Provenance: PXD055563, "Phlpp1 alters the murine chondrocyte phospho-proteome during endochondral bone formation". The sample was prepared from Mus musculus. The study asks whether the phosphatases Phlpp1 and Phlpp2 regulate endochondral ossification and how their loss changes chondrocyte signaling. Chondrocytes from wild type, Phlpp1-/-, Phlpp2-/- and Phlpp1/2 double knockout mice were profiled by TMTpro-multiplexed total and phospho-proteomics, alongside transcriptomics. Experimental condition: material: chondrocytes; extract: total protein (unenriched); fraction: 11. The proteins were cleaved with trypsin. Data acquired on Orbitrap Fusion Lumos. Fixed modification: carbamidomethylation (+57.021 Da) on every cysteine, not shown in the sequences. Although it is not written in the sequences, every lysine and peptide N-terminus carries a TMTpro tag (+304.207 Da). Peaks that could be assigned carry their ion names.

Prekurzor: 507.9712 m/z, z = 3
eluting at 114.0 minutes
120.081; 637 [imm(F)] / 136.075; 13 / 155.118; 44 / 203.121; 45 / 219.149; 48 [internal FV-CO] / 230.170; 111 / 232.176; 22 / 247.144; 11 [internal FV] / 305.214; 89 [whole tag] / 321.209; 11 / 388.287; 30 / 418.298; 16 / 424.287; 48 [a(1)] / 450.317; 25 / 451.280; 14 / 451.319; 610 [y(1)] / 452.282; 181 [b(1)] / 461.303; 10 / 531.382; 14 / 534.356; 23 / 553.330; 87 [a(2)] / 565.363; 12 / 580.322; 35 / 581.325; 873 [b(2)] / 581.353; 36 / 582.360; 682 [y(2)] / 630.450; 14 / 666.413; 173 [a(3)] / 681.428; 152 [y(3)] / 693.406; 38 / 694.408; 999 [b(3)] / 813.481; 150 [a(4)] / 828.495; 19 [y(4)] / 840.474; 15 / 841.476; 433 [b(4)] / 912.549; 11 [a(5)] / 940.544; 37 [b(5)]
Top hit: FELFVMK, 99%
Elemental formula: C61[13C]14H118N10[15N]4O16S | Calculated monoisotopic mass: 1520.8922 Da | Bond coverage: 6 of 6 | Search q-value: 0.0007 | Source protein: Lysine--tRNA ligase (Kars1, Q99MN1) | Residues: 484-490 | Species: Mus musculus | Order not fixed by the main ion series: none